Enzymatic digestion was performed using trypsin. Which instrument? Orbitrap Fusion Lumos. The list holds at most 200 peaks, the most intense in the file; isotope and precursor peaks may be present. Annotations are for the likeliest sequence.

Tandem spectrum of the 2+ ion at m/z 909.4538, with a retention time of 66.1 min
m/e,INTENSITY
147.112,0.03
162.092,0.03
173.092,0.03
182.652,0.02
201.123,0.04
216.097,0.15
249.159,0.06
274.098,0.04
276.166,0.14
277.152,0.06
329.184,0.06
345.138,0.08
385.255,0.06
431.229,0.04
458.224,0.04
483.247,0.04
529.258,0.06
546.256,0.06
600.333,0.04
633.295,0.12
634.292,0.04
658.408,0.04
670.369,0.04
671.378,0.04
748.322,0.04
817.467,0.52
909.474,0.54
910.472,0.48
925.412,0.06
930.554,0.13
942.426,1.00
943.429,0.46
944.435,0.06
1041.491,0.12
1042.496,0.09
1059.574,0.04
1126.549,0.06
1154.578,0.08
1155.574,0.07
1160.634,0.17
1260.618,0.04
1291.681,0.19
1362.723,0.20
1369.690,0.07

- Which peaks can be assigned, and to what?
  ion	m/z
y8	942.426
y8 iso1	943.429
internal SQ	216.097
y2	276.166
y5	633.295
y9	1041.491
y9 iso1	1042.496
internal QDT	345.138
y10	1154.578
y10 iso1	1155.574
y8 iso2	944.435
y8-NH3	925.412
internal SQL	329.184
b2	277.152
a2	249.159
b4-H2O	431.229
y6	748.322
internal TA	173.092

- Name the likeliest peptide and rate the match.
  YLTASQLVPPDNQDTR
Confidence in the match: 99%